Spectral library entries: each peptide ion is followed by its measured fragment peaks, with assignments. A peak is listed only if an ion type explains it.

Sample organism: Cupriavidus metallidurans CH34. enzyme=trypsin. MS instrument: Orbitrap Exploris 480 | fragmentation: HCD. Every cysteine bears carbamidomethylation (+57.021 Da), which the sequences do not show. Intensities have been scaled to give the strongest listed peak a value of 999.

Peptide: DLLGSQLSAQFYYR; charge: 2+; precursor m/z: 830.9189
158.093, 206 (y1-NH3)
175.119, 708 (y1)
201.123, 999 (a2)
229.117, 707 (b2)
614.318, 224 (b6)
847.417, 211 (y6)
885.476, 233 (b9)
934.443, 526 (y7)
1047.527, 430 (y8)
1175.571, 262 (y9)
1319.637, 354 (y11)
1320.644, 428 (y11 isotope)
Estimated confidence: 0.99

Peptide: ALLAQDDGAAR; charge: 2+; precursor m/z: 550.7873
157.133, 912 (a2)
158.092, 18 (y1-NH3)
175.119, 193 (y1)
185.128, 885 (b2)
199.181, 61 (internal LL-CO)
200.103, 75 (internal AQ)
216.098, 20 (internal QD-CO)
227.175, 35 (internal LL)
229.129, 34 (y2-NH3)
244.093, 29 (internal QD)
246.156, 56 (y2)
298.212, 222 (b3)
313.186, 46 (internal LAQ)
315.130, 26 (internal AQD)
357.661, 90 (y7-H2O²⁺)
359.121, 21 (internal QDD)
366.667, 34 (y7²⁺)
369.249, 33 (b4)
374.214, 459 (y4)
393.673, 22 (y8-NH3²⁺)
402.187, 20 (y8²⁺)
489.241, 284 (y5)
604.268, 386 (y6)
714.314, 57 (y7-H2O)
715.301, 149 (y7-NH3)
732.326, 551 (y7)
786.340, 46 (y8-NH3)
803.363, 999 (y8)
899.426, 36 (y9-NH3)
916.447, 492 (y9)
Estimated confidence: 0.99

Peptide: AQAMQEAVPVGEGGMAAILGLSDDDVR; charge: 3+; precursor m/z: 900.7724
197.129, 68 (internal VP)
200.103, 146 (b2)
230.114, 67 (internal QE-CO)
244.093, 82 (internal GEG)
254.148, 90 (internal PVG)
258.109, 69 (internal QE)
271.141, 155 (b3)
274.187, 566 (y2)
286.140, 65 (internal VGE)
331.142, 65 (internal QAM)
383.193, 150 (internal PVGE)
389.215, 107 (y3)
497.236, 102 (internal PVGEGG)
504.247, 104 (y4)
619.270, 111 (y5)
706.300, 338 (y6)
730.322, 128 (b7)
812.369, 99 (b8-NH3)
819.391, 186 (y7)
829.389, 385 (b8)
876.406, 999 (y8)
989.490, 524 (y9)
1102.571, 175 (y10)
1173.603, 195 (y11)
1244.640, 115 (y12)
1325.615, 69 (b14)
Estimated confidence: 0.99

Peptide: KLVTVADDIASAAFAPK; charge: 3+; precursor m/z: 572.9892
226.154, 114 (y2-H2O)
244.165, 685 (y2)
286.139, 84 (internal VAD)
290.150, 96 (internal AAF)
302.099, 89 (internal ADD)
315.204, 267 (y3)
341.255, 170 (b3)
462.273, 170 (y4)
533.305, 235 (y5)
541.368, 230 (b5)
604.341, 159 (y6)
612.408, 132 (b6)
691.378, 572 (y7)
727.428, 139 (b7)
738.399, 152 (y15²⁺)
762.415, 474 (y8)
842.463, 999 (b8)
955.539, 198 (b9)
Estimated confidence: 0.99

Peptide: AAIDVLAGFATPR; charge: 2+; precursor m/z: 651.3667
143.081, 411 (b2)
175.119, 354 (y1)
242.151, 109 (internal LAG)
255.146, 374 (y2-NH3)
256.165, 180 (b3)
272.172, 330 (y2)
300.156, 231 (internal AID)
328.188, 260 (internal IDV)
356.190, 85 (y3-NH3)
371.192, 531 (b4)
373.217, 113 (y3)
399.222, 218 (internal AIDV)
444.258, 183 (y4)
470.263, 198 (b5)
591.330, 100 (y5)
648.346, 914 (y6)
719.386, 999 (y7)
832.462, 730 (y8)
931.530, 206 (y9)
1046.562, 245 (y10)
Estimated confidence: 0.99